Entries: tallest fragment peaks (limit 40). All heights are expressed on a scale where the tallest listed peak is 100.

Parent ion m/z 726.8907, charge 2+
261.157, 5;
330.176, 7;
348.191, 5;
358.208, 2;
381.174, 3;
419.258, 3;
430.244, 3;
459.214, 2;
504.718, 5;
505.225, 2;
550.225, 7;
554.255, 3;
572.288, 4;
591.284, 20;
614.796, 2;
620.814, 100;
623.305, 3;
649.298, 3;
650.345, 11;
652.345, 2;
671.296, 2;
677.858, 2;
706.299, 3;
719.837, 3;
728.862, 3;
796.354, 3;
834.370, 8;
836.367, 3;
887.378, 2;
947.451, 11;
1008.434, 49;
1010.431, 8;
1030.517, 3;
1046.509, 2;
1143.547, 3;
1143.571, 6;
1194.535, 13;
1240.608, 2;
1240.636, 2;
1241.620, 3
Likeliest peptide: VIPPVLGADPFGDR
Confidence: good, 90%
Calculated mass: 1451.7773 Da; Explained intensity: 47%; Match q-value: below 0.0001; Precursor neutral mass: 1451.767 Da; Residues whose order the peaks leave open: V1-I2, G7-D9, P10-R14
Labelled peaks:
ion	m/z
y5	591.28
y8	834.37
y9	947.45
y10	1046.51
y11	1143.57
y11++	572.29
y12	1240.64
y12++	620.81
Apparently also in the isolation window: LFSVPDFVGDAC(cam)K [z=2] - b2 261.16, b3 348.19, y5 550.23, y7 796.35, y9 1008.43, y11 1194.54

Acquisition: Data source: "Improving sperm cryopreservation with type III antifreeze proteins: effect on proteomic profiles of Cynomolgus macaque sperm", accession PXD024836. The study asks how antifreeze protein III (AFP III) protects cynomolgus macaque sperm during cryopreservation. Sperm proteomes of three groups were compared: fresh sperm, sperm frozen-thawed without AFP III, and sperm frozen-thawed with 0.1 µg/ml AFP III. Conditions of this sample: organism: Macaca fascicularis; material: sperm. The peptides result from digestion with trypsin. Instrument: timsTOF Pro.